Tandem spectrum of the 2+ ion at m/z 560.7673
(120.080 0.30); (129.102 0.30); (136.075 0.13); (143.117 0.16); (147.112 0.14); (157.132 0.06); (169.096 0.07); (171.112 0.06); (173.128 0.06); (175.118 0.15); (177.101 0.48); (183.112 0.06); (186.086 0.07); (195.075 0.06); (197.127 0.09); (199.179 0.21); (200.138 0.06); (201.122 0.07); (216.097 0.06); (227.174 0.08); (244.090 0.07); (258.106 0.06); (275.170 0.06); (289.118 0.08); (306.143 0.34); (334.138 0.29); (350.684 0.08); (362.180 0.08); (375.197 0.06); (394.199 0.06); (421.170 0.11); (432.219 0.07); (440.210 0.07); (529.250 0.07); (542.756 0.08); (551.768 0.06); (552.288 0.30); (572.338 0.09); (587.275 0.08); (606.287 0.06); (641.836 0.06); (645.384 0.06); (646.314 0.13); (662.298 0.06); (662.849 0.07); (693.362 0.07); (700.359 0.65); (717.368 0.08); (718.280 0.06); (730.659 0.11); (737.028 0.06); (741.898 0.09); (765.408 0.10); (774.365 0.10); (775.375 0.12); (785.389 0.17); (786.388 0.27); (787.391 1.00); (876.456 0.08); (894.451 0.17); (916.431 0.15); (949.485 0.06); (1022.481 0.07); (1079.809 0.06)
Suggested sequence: [+57.0215]-FESPEVAER (moderate)
Neutral mass: 1119.520 Da
Annotation:
(120.080 0.30) [imm. F]; (129.102 0.30) [unassigned]; (136.075 0.13) [unassigned]; (143.117 0.16) [internal-VA-CO]; (147.112 0.14) [unassigned]; (157.132 0.06) [unassigned]; (169.096 0.07) [unassigned]; (171.112 0.06) [internal-VA]; (173.128 0.06) [unassigned]; (175.118 0.15) [y1]; (177.101 0.48) [a1]; (183.112 0.06) [unassigned]; (186.086 0.07) [unassigned]; (195.075 0.06) [unassigned]; (197.127 0.09) [unassigned]; (199.179 0.21) [unassigned]; (200.138 0.06) [unassigned]; (201.122 0.07) [unassigned]; (216.097 0.06) [unassigned]; (227.174 0.08) [unassigned]; (244.090 0.07) [unassigned]; (258.106 0.06) [unassigned]; (275.170 0.06) [unassigned]; (289.118 0.08) [unassigned]; (306.143 0.34) [a2]; (334.138 0.29) [b2]; (350.684 0.08) [y6^2+]; (362.180 0.08) [unassigned]; (375.197 0.06) [y3]; (394.199 0.06) [y7^2+]; (421.170 0.11) [b3]; (432.219 0.07) [unassigned]; (440.210 0.07) [unassigned]; (529.250 0.07) [unassigned]; (542.756 0.08) [unassigned]; (551.768 0.06) [unassigned]; (552.288 0.30) [unassigned]; (572.338 0.09) [unassigned]; (587.275 0.08) [unassigned]; (606.287 0.06) [unassigned]; (641.836 0.06) [unassigned]; (645.384 0.06) [unassigned]; (646.314 0.13) [unassigned]; (662.298 0.06) [unassigned]; (662.849 0.07) [unassigned]; (693.362 0.07) [unassigned]; (700.359 0.65) [y6]; (717.368 0.08) [unassigned]; (718.280 0.06) [unassigned]; (730.659 0.11) [unassigned]; (737.028 0.06) [unassigned]; (741.898 0.09) [unassigned]; (765.408 0.10) [unassigned]; (774.365 0.10) [unassigned]; (775.375 0.12) [unassigned]; (785.389 0.17) [unassigned]; (786.388 0.27) [unassigned]; (787.391 1.00) [y7]; (876.456 0.08) [unassigned]; (894.451 0.17) [unassigned]; (916.431 0.15) [y8]; (949.485 0.06) [unassigned]; (1022.481 0.07) [unassigned]; (1079.809 0.06) [unassigned]

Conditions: The specimen is from Homo sapiens. The protease here was trypsin. Mass spectrometer Orbitrap Fusion Lumos, fragmentation HCD.